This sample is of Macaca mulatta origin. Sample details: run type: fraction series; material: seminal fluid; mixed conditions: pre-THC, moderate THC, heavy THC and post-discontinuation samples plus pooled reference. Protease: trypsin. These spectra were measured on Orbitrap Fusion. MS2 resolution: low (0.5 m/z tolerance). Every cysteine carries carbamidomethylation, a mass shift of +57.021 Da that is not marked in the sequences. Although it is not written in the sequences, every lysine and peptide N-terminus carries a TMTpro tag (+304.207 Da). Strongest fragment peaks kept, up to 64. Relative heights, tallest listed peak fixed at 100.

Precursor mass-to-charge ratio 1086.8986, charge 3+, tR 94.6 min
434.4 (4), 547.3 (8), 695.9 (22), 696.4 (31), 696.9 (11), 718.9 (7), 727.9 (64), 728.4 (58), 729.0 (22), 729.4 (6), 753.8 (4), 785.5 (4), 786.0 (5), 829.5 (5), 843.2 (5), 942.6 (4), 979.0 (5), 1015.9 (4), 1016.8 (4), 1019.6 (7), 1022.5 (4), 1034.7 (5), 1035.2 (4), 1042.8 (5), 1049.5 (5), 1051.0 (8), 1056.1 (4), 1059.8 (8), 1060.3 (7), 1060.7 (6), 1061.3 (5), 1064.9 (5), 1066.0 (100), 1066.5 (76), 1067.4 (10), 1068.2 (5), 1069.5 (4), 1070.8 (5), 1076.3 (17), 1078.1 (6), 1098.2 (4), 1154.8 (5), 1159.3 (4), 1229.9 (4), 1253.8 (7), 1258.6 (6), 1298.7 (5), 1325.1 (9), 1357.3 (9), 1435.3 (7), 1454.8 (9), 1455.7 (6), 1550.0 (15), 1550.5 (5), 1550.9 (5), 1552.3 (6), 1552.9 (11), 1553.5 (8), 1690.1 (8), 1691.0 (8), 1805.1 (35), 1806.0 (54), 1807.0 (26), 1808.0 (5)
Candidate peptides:
1. EIPGGALVLVASYDDPGTKM(+15.99)NDESR (prob. 0.90)
Modifications: oxidation on M20 | Chemical formula: C128[13C]14H230N32[15N]4O48S | Calculated mass: 3257.6735 Da | Mass error: +0.1 ppm | Matched intensity: 23% | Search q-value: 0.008 | Observed mass: 3257.674 Da
Peak assignments: 1454.8 = y10 | 727.9 = y10^2 | 785.5 = y11^2 +D | 843.2 = y12^2 +D | 1159.3 = y18^2 | 434.4 = b1 +E | 547.3 = b2 +I | 829.5 = b6 | 1154.8 = b9 +LVL | 1253.8 = b10 +V | 1325.1 = b11 +A | 1690.1 = b14 +SYD | 1805.1 = b15 +D | 1552.9 = y11-NH3 | 1455.7 = y10 isotope | 1691.0 = b14 isotope